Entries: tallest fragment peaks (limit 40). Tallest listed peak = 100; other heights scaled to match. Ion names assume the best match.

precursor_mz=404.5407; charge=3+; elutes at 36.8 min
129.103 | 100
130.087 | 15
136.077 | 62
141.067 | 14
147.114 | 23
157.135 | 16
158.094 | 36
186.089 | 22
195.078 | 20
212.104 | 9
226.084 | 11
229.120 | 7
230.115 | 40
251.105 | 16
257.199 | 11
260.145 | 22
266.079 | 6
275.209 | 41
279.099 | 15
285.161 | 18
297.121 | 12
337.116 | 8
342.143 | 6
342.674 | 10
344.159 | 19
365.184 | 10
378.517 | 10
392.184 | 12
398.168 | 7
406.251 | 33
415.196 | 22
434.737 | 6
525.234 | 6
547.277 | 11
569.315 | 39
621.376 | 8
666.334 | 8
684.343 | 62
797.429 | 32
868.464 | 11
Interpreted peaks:
mz,ion
147.114,y1
275.209,y2
406.251,y3
569.315,y4
285.161,y4++
684.343,y5
342.674,y5++
797.429,y6
868.464,y7
434.737,y7++
230.115,b2
344.159,b3
415.196,b4
129.103,y1-H2O
130.087,y1-NH3
257.199,y2-H2O
666.334,y5-H2O
547.277,y9-NH3++
212.104,b2-H2O
398.168,b4-NH3
158.094,int. NA-CO
186.089,int. NA
229.120,int. LD
251.105,int. DY-CO
260.145,int. MK
279.099,int. DY
392.184,int. LDY
136.077,immonium Y
Sequence: TQNALDYMKK
Probability correct: 99%
Modified residues: none | Mass error: -1.1 ppm | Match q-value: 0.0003 | Specificity: one end was not made by the enzyme | Order not fixed by the main ion series: T1-Q2

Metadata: The proteins underwent trypsin digestion. Instrument = Orbitrap Exploris 480; fragmentation = HCD.